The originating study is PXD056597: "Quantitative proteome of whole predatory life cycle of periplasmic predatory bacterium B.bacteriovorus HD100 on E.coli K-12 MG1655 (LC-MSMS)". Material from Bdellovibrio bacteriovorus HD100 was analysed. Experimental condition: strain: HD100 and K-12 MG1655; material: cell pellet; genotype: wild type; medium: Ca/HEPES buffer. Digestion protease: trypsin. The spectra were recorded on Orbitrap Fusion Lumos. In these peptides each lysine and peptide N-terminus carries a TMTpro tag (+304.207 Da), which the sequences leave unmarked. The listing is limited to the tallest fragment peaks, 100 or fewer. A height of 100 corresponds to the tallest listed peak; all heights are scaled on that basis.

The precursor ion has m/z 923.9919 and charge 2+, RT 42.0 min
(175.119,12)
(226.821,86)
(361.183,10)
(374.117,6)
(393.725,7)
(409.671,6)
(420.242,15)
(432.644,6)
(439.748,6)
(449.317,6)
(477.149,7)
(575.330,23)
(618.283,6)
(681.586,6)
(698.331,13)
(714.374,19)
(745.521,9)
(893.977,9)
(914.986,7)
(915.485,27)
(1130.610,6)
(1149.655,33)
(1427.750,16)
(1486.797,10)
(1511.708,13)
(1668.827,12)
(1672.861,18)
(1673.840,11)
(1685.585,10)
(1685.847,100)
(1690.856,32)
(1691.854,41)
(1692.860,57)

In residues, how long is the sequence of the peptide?
10 residues.

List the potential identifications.
DYDKVQEADR, 98%

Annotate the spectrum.
175.119,y1
361.183,y3
618.283,y5
1149.655,y7
575.330,y7^2+
1427.750,y9
714.374,y9^2+
420.242,b1
698.331,b3
1486.797,b7
1672.861,b9
914.986,precursor-H2O^2+
915.485,precursor-NH3^2+

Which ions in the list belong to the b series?
b1, b3, b7 and b9.